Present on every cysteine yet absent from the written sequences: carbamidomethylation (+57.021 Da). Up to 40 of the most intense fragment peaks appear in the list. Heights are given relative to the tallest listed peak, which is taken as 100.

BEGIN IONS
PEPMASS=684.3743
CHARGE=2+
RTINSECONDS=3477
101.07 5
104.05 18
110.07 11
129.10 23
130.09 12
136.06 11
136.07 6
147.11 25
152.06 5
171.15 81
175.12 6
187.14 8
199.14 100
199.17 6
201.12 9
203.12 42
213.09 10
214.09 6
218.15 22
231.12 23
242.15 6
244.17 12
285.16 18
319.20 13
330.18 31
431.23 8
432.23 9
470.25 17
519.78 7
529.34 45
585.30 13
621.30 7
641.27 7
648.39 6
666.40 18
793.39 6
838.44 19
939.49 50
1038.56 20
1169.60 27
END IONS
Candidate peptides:
1) VVMVTGDHPITAK, probability 99%
Modified residues: none
Chemical formula: C60H102N16O18S
Mass error: +4.5 ppm
Explained intensity: 80%
Bonds covered: 8 of 12
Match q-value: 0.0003
Species: Caenorhabditis elegans
Precursor neutral mass: 1366.734 Da
Labelled peaks:
m/z 104.05: imm M
m/z 110.07: imm H
m/z 129.10: y1-H2O
m/z 130.09: y1-NH3
m/z 147.11: y1
m/z 171.15: a2
m/z 199.14: b2
m/z 201.12: y2-NH3
m/z 203.12: internal-VM-CO
m/z 218.15: y2
m/z 231.12: internal-VM
m/z 319.20: y3
m/z 330.18: b3
m/z 431.23: internal-VMVT
m/z 470.25: y9^2
m/z 519.78: y10^2
m/z 529.34: y5
m/z 585.30: y11^2
m/z 838.44: y8
m/z 939.49: y9
m/z 1038.56: y10
m/z 1169.60: y11

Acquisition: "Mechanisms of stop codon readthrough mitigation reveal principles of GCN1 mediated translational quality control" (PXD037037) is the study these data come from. The study covers Caenorhabditis elegans and Homo sapiens. Digestion enzyme: trypsin. Tandem mass spectra were obtained on Q Exactive HF by means of HCD fragmentation.